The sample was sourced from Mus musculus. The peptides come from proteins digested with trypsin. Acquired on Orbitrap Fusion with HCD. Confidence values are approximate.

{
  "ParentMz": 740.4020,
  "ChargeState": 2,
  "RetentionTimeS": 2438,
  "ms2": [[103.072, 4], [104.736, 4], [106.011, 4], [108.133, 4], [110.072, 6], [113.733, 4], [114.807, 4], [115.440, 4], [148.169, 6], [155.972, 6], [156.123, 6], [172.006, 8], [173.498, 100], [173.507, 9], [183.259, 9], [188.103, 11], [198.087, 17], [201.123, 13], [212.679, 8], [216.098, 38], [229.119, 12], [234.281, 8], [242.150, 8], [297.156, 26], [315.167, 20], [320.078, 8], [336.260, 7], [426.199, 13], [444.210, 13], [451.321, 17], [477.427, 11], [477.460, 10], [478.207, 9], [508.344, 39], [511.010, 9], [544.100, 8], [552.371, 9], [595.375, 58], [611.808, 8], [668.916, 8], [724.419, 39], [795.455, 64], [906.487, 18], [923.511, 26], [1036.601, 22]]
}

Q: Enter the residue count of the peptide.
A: Its length is 11 residues.

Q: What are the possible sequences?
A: NTVELQAESGK(tmtpro) (0.99)

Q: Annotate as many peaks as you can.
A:
188.103,a2
198.087,b2-H2O
201.123,internal TV
216.098,b2
229.119,internal VE
242.150,internal LQ
297.156,b3-H2O
315.167,b3
426.199,b4-H2O
444.210,b4
451.321,y1
508.344,y2
595.375,y3
724.419,y4
795.455,y5
906.487,y6-NH3
923.511,y6
1036.601,y7

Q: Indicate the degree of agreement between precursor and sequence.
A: Expected m/z 740.4023; deviation -0.5 ppm.